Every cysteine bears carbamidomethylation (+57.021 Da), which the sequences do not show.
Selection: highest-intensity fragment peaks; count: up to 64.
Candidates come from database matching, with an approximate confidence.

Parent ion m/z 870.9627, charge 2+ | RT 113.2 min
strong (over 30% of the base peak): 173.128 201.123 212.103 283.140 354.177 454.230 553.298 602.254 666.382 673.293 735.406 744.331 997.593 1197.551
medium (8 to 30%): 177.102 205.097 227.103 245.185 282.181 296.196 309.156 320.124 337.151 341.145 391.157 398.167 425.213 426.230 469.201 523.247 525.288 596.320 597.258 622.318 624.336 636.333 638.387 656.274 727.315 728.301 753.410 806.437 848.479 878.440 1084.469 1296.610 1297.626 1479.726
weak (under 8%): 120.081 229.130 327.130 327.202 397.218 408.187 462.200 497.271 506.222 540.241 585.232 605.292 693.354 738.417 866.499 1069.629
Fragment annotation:
245.185 → y2 +IL
997.593 → y10
205.097 → b2 +GF
320.124 → b3 +D
602.254 → b6 +PNA
673.293 → b7 +A
744.331 → b8 +A
1084.469 → b12
1197.551 → b13 +L
1296.610 → b14 +V
585.232 → b6-NH3
656.274 → b7-NH3
177.102 → a2
283.140 → int. PNA
327.130 → int. DPN
327.202 → int. GGLV
341.145 → int. PEGG
354.177 → int. PNAA
398.167 → int. DPNA
425.213 → int. PNAAA
454.230 → int. PEGGL
553.298 → int. PEGGLV
120.081 → imm. F
First choice: GFDPNAAAPEGGLVLSIL
Confidence: secure
PTMs: none
Calculated mass: 1739.9094 Da
Bond coverage: 9 of 17
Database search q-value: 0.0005
Measured neutral mass: 1739.911 Da
Peptide ends: one end was not made by the enzyme
Stretches of unproven order: G1-F2, P4-A6, P9-G12, L15-S16

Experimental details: Organism(s): Sordaria macrospora. Recorded for this sample: strain: R19027 (wild type); genotype: wild type; genome: PRJNA391581; material: mycelium; time: 7 days; medium: BMM liquid medium; method: trypsin digestion, pH 8. Cleaved with trypsin.